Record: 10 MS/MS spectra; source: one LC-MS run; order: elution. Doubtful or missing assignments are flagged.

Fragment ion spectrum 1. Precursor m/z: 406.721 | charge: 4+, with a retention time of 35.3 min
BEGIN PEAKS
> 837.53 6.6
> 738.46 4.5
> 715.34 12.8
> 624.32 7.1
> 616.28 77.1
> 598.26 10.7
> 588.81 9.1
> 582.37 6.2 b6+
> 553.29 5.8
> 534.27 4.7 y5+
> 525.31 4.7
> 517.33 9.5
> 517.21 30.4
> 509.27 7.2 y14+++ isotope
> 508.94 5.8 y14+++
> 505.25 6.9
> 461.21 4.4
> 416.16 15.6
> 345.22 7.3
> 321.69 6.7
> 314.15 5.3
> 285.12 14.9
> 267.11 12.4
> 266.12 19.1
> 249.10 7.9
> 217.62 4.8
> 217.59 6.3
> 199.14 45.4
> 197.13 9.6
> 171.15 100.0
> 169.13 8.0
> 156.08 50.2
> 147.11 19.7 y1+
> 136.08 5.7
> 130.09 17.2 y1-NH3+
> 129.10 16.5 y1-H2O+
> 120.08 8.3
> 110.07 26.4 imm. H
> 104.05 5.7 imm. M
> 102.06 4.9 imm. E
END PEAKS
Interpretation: VIRAAALEEHNAAMK (prob. 90%)
Share of listed intensity explained: 18%
Bond coverage: 4 of 14
Taxon: Mus musculus

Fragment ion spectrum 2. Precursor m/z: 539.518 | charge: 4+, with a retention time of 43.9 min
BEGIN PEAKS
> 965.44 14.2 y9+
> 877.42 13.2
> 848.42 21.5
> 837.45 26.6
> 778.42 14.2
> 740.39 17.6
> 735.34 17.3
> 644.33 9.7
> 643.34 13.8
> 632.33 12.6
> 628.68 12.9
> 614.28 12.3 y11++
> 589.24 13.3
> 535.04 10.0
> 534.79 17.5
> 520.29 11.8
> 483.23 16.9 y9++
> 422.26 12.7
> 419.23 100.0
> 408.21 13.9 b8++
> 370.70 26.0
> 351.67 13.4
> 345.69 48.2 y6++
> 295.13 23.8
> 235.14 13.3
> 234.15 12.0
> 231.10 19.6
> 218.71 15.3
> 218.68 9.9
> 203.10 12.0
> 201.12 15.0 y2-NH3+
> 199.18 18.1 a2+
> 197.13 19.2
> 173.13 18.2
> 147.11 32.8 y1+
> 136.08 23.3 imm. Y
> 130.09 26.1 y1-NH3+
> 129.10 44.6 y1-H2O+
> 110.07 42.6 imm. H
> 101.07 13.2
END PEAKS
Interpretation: LIHEGGAHIYVCGDARNMAK (prob. 90%)
Share of listed intensity explained: 37%
Bond coverage: 5 of 19
Taxon: Mus musculus

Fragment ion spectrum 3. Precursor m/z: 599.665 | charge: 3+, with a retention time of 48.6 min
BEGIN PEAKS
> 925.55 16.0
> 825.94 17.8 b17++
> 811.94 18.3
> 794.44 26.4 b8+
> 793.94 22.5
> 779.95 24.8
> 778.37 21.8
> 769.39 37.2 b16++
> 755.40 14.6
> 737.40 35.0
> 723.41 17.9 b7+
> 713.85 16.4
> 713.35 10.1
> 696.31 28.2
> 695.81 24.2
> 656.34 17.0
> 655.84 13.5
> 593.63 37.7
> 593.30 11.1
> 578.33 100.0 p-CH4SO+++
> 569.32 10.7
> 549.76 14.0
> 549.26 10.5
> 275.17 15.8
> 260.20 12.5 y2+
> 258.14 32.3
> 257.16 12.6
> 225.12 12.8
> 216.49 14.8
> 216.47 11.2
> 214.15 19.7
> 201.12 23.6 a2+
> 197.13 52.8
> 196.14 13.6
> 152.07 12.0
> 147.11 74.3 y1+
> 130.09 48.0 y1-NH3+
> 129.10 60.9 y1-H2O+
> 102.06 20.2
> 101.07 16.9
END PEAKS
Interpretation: DLAGRLPAGPRGM(ox)GTALK (prob. 60%)

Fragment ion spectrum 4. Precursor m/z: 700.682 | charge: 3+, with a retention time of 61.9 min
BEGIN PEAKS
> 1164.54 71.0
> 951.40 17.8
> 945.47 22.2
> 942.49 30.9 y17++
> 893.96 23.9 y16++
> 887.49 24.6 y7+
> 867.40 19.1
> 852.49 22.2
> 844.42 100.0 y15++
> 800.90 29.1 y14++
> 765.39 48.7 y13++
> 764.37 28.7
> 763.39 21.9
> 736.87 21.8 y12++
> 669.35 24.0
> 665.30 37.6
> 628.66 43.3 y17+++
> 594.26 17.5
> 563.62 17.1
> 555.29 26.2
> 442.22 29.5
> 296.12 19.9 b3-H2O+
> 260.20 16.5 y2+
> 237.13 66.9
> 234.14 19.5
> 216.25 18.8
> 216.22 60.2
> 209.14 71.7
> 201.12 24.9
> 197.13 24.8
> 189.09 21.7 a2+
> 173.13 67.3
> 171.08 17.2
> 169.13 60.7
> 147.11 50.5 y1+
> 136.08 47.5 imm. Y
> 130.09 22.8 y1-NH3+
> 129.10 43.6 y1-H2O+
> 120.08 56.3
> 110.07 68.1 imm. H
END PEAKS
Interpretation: ESPVSAGHDAYVDLDRQLK (prob. 99%)
Share of listed intensity explained: 42%
Bond coverage: 9 of 18
Taxon: Mus musculus

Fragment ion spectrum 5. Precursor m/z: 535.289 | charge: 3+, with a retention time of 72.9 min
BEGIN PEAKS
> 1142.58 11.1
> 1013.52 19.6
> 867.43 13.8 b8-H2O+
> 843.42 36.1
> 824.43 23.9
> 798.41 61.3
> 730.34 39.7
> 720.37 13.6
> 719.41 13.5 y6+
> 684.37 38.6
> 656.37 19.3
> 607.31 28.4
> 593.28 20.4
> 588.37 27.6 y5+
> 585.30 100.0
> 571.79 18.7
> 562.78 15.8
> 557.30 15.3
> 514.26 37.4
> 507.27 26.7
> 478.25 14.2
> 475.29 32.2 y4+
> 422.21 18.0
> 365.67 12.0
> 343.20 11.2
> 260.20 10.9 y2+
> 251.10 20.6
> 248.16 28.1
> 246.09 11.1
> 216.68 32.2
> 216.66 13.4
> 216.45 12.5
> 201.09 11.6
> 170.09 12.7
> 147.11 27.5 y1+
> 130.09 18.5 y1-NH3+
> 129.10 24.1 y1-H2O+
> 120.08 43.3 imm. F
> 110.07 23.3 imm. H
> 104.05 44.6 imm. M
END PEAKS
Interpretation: IAVHETSFMISQLK (prob. 90%)
Share of listed intensity explained: 28%
Bond coverage: 5 of 13
Taxon: Mus musculus
Looks chimeric with: ERVEAVNMAEGIIHDTETK (4+, m/z 536.27): y2+ 248.16, y4+ 478.25, b4+ 514.26, b5+ 585.30, y5+ 593.28, b6+ 684.37, y6+ 730.34, b7+ 798.41, y7+ 843.42, y9+ 1013.52

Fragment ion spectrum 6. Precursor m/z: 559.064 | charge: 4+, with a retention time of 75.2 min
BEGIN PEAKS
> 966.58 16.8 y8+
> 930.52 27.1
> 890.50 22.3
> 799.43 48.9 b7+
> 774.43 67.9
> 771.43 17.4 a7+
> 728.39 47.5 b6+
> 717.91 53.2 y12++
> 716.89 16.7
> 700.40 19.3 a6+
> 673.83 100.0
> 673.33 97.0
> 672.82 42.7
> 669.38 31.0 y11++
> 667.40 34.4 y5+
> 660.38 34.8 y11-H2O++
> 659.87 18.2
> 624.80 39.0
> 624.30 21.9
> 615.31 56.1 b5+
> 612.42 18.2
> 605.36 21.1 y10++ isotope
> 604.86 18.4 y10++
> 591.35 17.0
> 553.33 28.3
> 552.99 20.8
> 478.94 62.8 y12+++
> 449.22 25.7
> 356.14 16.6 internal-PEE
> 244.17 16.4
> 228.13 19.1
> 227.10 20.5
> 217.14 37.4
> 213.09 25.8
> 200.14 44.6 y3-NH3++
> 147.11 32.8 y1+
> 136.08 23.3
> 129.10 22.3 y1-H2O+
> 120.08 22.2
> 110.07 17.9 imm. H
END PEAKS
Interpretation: EDRTLIAPEELSLVHNLRK (prob. 90%)
Share of listed intensity explained: 45%
Bond coverage: 8 of 18
Taxon: Mus musculus

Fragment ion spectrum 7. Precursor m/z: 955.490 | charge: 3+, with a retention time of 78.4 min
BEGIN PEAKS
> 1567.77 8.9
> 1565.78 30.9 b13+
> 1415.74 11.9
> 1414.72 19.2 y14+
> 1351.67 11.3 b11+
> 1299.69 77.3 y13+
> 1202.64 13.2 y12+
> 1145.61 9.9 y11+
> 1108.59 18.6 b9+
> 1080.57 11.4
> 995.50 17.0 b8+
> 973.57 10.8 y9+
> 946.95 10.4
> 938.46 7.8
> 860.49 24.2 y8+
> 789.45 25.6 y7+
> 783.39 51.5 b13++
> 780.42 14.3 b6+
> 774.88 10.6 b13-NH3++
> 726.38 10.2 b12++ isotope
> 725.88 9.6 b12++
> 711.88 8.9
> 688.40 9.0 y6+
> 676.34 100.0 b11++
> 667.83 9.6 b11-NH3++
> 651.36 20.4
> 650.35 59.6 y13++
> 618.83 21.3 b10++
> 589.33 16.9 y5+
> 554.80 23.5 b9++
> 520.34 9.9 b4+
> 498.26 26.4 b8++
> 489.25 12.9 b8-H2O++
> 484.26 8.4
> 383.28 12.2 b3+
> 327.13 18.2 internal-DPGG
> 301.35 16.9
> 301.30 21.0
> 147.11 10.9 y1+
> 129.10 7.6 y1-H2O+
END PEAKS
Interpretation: RLLHMESQLQDVDPGGDLATVNSQLK (prob. 99%)
Share of listed intensity explained: 85%
Bond coverage: 17 of 25
Taxon: Mus musculus

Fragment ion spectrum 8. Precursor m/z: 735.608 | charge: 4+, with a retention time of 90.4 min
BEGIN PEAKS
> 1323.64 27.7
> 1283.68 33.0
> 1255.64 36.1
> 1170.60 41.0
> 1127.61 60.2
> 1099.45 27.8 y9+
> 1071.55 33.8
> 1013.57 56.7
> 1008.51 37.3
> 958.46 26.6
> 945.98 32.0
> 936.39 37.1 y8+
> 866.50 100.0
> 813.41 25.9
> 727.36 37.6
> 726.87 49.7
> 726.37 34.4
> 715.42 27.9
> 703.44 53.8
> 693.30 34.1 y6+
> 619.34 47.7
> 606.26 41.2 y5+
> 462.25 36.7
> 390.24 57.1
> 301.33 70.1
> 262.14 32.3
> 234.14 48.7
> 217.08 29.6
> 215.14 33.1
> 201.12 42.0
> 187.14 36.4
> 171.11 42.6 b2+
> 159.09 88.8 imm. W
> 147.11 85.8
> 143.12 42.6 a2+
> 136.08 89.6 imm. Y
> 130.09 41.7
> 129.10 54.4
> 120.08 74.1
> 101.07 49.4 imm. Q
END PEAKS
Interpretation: AVVSQRLTESPCALVASQYGWSGNMER (prob. 60%)

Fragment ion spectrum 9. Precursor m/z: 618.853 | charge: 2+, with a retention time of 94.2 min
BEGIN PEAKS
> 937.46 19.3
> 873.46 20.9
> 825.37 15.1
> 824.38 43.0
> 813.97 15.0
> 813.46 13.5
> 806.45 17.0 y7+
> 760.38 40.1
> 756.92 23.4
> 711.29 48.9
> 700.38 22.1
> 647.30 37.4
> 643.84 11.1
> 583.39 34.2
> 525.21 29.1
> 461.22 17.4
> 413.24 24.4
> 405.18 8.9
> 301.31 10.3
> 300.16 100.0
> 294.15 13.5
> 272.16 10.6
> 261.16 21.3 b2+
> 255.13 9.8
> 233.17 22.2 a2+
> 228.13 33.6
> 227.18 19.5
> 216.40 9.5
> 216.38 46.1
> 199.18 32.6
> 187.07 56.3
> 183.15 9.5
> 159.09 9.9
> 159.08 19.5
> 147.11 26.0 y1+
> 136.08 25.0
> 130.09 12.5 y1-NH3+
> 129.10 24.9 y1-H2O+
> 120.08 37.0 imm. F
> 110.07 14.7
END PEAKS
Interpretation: FLVAPLTFSNK (prob. 70%); else TVVRM(ox)VTLSSK (prob. 5%)
The fragments do not clearly separate these candidates.
Looks chimeric with: DALLLWCQM(ox)K (2+, m/z 618.81): b2+ 187.07, y2+ 294.15, b3+ 300.16, b4+ 413.24, y4+ 525.21, y5+ 711.29, y6+ 824.38, y7+ 937.46

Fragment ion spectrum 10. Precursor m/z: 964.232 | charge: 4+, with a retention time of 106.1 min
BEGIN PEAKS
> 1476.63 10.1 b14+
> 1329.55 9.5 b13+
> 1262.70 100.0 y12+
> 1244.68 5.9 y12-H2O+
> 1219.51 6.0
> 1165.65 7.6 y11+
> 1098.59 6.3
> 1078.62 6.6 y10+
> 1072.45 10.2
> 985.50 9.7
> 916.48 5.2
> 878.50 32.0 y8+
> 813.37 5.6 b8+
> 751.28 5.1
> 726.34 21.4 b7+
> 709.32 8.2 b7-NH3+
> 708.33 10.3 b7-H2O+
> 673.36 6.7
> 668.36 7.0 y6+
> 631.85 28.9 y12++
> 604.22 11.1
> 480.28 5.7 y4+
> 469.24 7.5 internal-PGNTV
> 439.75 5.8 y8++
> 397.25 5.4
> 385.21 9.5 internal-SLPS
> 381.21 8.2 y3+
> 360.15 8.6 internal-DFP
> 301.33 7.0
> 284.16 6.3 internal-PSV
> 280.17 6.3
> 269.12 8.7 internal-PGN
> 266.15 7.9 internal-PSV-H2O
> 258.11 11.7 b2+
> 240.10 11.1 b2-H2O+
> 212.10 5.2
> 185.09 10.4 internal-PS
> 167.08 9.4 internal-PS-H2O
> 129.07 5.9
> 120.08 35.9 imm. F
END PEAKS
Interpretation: EQPGNTVSSGQEDFPSVLFETAASLPSLSPLSTVSFK (prob. 90%)
Share of listed intensity explained: 82%
Bond coverage: 12 of 36
Taxon: Mus musculus

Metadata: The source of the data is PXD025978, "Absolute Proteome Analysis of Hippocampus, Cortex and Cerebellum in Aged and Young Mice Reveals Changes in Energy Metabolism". Source organism: Mus musculus. Experimental condition: strain: C57BL/10J; extract: SDS lysate, MED FASP LysC and trypsin digest. Peptides were produced with trypsin as the protease. Instrument: Q Exactive HF (fragmentation by HCD).